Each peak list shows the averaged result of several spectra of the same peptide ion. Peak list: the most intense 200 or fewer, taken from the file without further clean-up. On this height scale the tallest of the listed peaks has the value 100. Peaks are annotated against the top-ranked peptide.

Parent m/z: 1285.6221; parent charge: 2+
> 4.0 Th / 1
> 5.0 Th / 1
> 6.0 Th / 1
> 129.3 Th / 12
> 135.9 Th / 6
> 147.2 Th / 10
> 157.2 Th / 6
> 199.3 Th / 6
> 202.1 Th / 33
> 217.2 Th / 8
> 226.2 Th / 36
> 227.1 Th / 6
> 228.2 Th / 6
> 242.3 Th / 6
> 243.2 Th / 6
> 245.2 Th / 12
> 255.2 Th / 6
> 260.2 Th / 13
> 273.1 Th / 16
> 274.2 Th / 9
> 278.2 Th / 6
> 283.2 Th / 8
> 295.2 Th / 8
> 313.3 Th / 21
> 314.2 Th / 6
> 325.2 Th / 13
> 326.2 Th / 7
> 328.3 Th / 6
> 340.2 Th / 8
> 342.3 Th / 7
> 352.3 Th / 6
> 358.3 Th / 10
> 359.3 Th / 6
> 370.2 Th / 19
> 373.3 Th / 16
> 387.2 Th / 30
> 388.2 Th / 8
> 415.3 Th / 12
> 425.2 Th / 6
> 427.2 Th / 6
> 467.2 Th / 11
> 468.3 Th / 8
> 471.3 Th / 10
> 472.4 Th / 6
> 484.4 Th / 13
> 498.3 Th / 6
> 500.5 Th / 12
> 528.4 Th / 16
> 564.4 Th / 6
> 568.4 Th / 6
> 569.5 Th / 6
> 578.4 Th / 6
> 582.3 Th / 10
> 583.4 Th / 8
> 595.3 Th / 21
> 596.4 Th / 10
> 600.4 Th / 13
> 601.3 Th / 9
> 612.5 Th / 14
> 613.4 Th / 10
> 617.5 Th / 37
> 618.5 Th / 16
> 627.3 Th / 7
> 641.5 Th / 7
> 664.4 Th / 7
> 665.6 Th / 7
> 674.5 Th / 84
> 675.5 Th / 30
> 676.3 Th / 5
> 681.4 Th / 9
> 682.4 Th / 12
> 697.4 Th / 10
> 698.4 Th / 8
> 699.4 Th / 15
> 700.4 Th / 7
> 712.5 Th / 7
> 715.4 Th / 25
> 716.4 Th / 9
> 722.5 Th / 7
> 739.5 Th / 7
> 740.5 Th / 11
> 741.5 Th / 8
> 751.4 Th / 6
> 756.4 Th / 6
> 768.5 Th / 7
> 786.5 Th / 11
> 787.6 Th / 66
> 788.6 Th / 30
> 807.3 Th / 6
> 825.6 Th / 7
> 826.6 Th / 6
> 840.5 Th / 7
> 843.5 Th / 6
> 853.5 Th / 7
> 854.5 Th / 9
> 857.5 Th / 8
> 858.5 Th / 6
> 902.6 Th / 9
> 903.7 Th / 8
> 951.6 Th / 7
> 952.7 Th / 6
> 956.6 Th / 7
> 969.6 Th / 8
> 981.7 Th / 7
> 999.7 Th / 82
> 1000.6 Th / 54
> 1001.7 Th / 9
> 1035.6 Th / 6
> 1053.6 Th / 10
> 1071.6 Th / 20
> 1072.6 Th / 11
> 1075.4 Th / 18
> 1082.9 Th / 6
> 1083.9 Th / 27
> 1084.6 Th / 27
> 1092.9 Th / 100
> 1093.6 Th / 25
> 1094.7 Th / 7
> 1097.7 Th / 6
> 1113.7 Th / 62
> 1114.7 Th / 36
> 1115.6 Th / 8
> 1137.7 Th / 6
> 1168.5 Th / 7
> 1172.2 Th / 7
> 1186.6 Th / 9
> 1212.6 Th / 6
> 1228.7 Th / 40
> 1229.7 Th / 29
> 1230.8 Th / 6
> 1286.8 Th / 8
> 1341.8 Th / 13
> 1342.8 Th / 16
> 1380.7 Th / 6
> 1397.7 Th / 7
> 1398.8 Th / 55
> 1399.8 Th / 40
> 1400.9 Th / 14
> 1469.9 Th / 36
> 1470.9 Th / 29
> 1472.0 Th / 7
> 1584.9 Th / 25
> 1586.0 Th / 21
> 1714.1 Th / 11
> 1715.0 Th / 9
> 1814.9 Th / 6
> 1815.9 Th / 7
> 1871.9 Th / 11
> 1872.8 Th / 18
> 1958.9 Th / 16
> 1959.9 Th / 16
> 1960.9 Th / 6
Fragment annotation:
mz,ion
147.2,y1+
260.2,y2+
373.3,y3+
617.5,y5+
674.5,y6+
787.6,y7+
902.6,y8+
999.7,y9+
1113.7,y10+
1228.7,y11+
1341.8,y12+
1398.8,y13+
1469.9,y14+
1584.9,y15+
1714.1,y16+
1814.9,y17+
1871.9,y18+
1958.9,y19+
1092.9,y21++
202.1,b2+
273.1,b3+
387.2,b4+
484.4,b5+
612.5,b6+
699.4,b7+
756.4,b8+
857.5,b9+
1342.8,b14+
242.3,y2-H2O+
243.2,y2-NH3+
600.4,y5-NH3+
981.7,y9-H2O+
1380.7,y13-H2O+
255.2,b3-H2O+
370.2,b4-NH3+
467.2,b5-NH3+
595.3,b6-NH3+
681.4,b7-H2O+
682.4,b7-NH3+
739.5,b8-NH3+
840.5,b9-NH3+
1212.6,b13-NH3+
245.2,a3+
388.2,b4+ isotope
596.4,b6-NH3+ isotope
618.5,y5+ isotope
675.5,y6+ isotope
700.4,b7+ isotope
788.6,y7+ isotope
1000.6,y9+ isotope
1114.7,y10+ isotope
1229.7,y11+ isotope
1399.8,y13+ isotope
1470.9,y14+ isotope
1586.0,y15+ isotope
1715.0,y16+ isotope
1815.9,y17+ isotope
1959.9,y19+ isotope
Best match: SNANPQSGTEDAGLDNPDLGPFLLK (0.99)
Chemical formula: C110H172N30O41 | Monoisotopic mass: 2569.2296 Da | Share of listed intensity explained: 61% | Bonds covered: 22 of 24 | Stretches of unproven order: S1-N2, P21-F22

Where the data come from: Sample from Zea mays. The method of fragmentation was HCD. Fragment m/z values are accurate only to about 0.5.